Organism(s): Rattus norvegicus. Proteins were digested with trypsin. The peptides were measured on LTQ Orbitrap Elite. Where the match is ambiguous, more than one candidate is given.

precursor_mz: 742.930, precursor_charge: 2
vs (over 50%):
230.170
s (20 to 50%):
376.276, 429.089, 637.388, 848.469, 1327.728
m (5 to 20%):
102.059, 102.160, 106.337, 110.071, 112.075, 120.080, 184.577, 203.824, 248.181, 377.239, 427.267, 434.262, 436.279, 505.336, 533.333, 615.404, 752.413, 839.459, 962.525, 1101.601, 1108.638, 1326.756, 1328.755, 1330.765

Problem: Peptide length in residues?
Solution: Length: 9 residues.

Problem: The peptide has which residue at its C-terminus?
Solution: Residue: lysine (K).

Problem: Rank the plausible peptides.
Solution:
#1 (tmt)-FGVLSDNFK(tmt) (0.99)

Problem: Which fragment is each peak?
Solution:
ion	m/z
whole tag	230.170
y1	376.276
y3	637.388
b6	848.469
y8	1108.638
b2	434.262
b1	377.239
a3	505.336
b3	533.333
F immonium	120.080
y5	839.459
b7	962.525
y4	752.413